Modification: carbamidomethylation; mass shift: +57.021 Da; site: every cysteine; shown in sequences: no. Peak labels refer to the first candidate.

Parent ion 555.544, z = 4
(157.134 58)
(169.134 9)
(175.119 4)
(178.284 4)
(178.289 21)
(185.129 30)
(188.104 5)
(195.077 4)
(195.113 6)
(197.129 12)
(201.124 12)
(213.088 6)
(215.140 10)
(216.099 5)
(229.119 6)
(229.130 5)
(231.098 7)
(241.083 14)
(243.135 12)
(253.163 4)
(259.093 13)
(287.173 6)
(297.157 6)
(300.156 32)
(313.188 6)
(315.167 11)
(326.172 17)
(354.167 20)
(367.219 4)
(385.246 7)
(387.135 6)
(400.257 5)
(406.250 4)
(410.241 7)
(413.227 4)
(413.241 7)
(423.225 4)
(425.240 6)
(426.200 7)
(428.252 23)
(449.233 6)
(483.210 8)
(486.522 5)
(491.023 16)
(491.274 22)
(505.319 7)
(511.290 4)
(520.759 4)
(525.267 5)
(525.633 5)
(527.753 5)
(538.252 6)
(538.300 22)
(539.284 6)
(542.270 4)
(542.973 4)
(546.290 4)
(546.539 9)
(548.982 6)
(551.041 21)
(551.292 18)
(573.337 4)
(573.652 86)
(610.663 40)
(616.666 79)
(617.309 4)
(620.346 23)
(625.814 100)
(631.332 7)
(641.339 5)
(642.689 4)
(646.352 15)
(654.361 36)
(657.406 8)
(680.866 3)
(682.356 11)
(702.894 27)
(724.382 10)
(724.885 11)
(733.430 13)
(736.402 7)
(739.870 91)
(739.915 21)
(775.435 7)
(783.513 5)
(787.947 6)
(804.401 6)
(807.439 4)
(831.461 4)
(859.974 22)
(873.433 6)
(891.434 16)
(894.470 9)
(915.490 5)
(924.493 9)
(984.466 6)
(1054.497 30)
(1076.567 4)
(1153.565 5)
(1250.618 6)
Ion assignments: 406.250 = y3 +MKK | 505.319 = y4 +V | 253.163 = y4^2 | 620.346 = y5 +D | 733.430 = y6 +I | 367.219 = y6^2 | 1076.567 = y9 +DDI | 646.352 = y11^2 +SK | 702.894 = y12^2 +L | 787.947 = y14^2 +GI | 525.633 = y14^3 | 831.461 = y15^2 +S | 859.974 = y16^2 +G | 573.652 = y16^3 | 924.493 = y17^2 +E | 616.666 = y17^3 | 654.361 = y18^3 +I | 491.023 = y18^4 | 259.093 = b2 +EE | 195.113 = y3-17^2 | 915.490 = y17-18^2 | 241.083 = b2-18 | 354.167 = b3-18 | 483.210 = b4-18 | 231.098 = a2 | 551.041 = precursor-18^4 | 551.292 = precursor-17^4 | 300.156 = internal-IEG | 315.167 = internal-GSGI | 491.274 = y18^4 M+1
Ranking:
#1 EEIEGSGILSKDDIIDVMKK | 99%
Elemental formula: C95H163N23O35S
Theoretical neutral mass: 2218.1403 Da
Matched intensity: 39%
Organism: Escherichia coli
Precursor neutral mass: 2218.147 Da
Residues the ladder does not order: G7-I8, S10-K11, D12-I14, M18-K20

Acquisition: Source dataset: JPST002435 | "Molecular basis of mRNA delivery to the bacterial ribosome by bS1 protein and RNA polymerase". The specimen is from Escherichia coli. The sample: fraction: peptide SEC fraction 10. Proteins were subjected to digestion with trypsin. The instrument was Orbitrap Fusion Lumos, and the fragmentation method was HCD.